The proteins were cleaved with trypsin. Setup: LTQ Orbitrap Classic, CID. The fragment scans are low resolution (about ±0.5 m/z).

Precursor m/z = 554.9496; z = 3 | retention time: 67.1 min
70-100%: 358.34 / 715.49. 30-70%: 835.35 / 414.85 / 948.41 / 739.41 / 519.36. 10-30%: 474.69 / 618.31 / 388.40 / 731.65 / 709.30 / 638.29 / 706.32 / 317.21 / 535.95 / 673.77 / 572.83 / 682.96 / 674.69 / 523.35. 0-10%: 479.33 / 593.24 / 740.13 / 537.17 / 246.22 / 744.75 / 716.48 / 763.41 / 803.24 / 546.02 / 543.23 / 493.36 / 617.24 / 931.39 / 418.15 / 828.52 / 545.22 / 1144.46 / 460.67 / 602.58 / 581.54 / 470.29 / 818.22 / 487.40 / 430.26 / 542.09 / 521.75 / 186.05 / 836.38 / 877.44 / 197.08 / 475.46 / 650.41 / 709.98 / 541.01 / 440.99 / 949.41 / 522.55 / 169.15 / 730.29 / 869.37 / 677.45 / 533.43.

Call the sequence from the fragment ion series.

Precursor record: m/z 554.9496 | charge 3+ | neutral mass 1661.827 Da.

The y ladder begins at 19.018 (water plus a proton) and is read from the C-terminus:
y2 246.22: +227.20 = a gap that could be A + R, or K/Q + V, or L/I + N
y3 317.21: +70.99 = A
y4 388.40: +71.19 = A
y5 519.36: +130.96 = M
y6 618.31: +98.95 = V
y7 715.49: +97.18 = P
y8 828.52: +113.03 = L/I
MH+ minus the last y ion: 834.31 = residues not identified by this step

From a start of one proton (1.007), the b ions read from the N-terminal end:
b2 186.05: +185.04 = a gap that could be A + N, or G + K/Q
b4 430.26: +244.21 = a gap that could be D + E, or F + P, or L/I + M, or M(+15.99) + P
b5 593.24: +162.98 = Y
b6 706.32: +113.08 = L/I
b7 835.35: +129.03 = E
b8 948.41: +113.06 = L/I
b10 1144.46: +196.05 = a gap that could be P + V

Sequence with mass gaps: {185.04}{244.21}YLELPVMAA{227.20}. Leu and Ile weigh the same, so both are written L.

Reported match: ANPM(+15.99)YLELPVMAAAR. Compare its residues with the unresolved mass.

AN weighs 185.080, for the gap of 185.04.
PM(+15.99) weighs 244.088, for the gap of 244.21.
AR weighs 227.138, for the gap of 227.20.
Peptide mass: 1661.827 Da (calculated).

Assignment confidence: 0.99
Identified fragments: 169.15 [b2-17] | 186.05 [b2] | 246.22 [y2] | 317.21 [y3] | 358.34 [y7^2] | 388.40 [y4] | 414.85 [y8^2] | 418.15 [b7^2] | 430.26 [b4] | 474.69 [b8^2] | 479.33 [y9^2] | 519.36 [y5] | 523.35 [b9^2] | 535.95 [y10^2] | 572.83 [b10^2] | 593.24 [b5] | 617.24 [y11^2] | 618.31 [y6] | 638.29 [b11^2] | 673.77 [b12^2] | 706.32 [b6] | 709.30 [b13^2] | 715.49 [y7] | 716.48 [y7 iso1] | 739.41 [y13^2] | 828.52 [y8] | 835.35 [b7] | 836.38 [b7 iso1] | 931.39 [b8-17] | 948.41 [b8] | 949.41 [b8 iso1] | 1144.46 [b10]